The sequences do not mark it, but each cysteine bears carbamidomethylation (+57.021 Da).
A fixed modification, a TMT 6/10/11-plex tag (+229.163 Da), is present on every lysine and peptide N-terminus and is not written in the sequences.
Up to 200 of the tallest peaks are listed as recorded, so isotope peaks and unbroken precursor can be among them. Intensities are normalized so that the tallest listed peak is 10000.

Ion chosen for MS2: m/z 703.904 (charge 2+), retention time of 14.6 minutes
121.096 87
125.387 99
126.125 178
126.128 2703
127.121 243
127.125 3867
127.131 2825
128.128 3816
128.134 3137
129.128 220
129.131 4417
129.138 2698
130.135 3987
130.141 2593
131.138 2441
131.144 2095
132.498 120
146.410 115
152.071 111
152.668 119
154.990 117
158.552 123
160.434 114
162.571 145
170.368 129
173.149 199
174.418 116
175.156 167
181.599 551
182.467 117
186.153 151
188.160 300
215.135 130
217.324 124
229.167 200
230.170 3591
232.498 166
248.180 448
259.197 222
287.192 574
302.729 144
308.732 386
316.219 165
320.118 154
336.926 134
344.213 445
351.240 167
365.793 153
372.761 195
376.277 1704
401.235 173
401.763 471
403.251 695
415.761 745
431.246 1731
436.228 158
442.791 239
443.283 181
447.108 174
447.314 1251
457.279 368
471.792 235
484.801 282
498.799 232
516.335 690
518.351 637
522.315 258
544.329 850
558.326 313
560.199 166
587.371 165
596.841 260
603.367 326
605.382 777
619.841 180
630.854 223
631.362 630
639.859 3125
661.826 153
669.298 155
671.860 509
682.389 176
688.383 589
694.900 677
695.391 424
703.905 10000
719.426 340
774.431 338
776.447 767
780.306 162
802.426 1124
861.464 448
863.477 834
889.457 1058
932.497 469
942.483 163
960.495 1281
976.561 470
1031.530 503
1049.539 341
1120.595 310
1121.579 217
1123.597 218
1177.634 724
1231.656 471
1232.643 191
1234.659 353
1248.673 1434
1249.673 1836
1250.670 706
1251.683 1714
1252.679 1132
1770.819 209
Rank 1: GGSLSGNSAAK, near certain
PTMs: only the fixed ones; Calculated mass: 1405.7931 Da; Matched intensity: 74%; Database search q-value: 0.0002
Marked peaks: 376.277 [y1] | 447.314 [y2] | 518.351 [y3] | 605.382 [y4] | 719.426 [y5] | 776.447 [y6] | 863.477 [y7] | 976.561 [y8] | 287.192 [b1] | 344.213 [b2] | 431.246 [b3] | 544.329 [b4] | 631.362 [b5] | 688.383 [b6] | 802.426 [b7] | 889.457 [b8] | 960.495 [b9] | 1031.530 [b10] | 587.371 [y4-H2O] | 942.483 [b9-H2O] | 259.197 [a1] | 316.219 [a2] | 403.251 [a3] | 516.335 [a4] | 603.367 [a5] | 774.431 [a7] | 861.464 [a8] | 932.497 [a9] | 694.900 [parent-H2O^2] | 695.391 [parent-NH3^2] | 703.905 [parent^2] | 230.170 [whole tag] | 126.125 [tag reporter] | 126.128 [tag reporter] | 127.121 [tag reporter] | 127.125 [tag reporter] | 127.131 [tag reporter] | 128.128 [tag reporter] | 128.134 [tag reporter] | 129.128 [tag reporter] | 129.131 [tag reporter] | 129.138 [tag reporter] | 130.135 [tag reporter] | 130.141 [tag reporter] | 131.138 [tag reporter] | 131.144 [tag reporter]

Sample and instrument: The specimen is from Rattus norvegicus. Sample details: material: whole brain. The peptides result from digestion with trypsin. How were the spectra acquired? On Orbitrap Fusion, using HCD.